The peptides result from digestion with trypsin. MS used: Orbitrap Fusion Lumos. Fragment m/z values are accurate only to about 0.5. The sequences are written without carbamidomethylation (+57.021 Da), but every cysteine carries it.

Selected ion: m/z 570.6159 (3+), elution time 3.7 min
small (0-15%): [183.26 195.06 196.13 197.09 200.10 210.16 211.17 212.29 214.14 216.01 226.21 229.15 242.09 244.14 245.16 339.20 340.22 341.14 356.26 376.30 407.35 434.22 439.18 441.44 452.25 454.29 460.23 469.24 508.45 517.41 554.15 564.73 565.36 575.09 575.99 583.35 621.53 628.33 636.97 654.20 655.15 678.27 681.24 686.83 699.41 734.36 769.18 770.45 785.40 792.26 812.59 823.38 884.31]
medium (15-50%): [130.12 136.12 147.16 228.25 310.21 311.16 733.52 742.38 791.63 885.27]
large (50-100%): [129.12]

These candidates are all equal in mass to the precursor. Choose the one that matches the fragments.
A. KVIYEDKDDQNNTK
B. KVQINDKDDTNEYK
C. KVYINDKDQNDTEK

Chosen: B (KVQINDKDDTNEYK). A count of matched b and y ions gives 6 for A, 14 for B and 6 for C.

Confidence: confident, 99%
Peak assignments: 129.12 = y1-H2O, 310.21 = y2, 147.16 = y1, 791.63 = y13++, 228.25 = b2, 136.12 = immonium Y, 339.20 = b3-NH3, 678.27 = y11++, 654.20 = y5, 884.31 = y7, 565.36 = b5-H2O, 621.53 = y10++, 356.26 = b3, 469.24 = b4, 583.35 = b5, 655.15 = y5 M+1, 439.18 = y3, 210.16 = b2-H2O, 200.10 = a2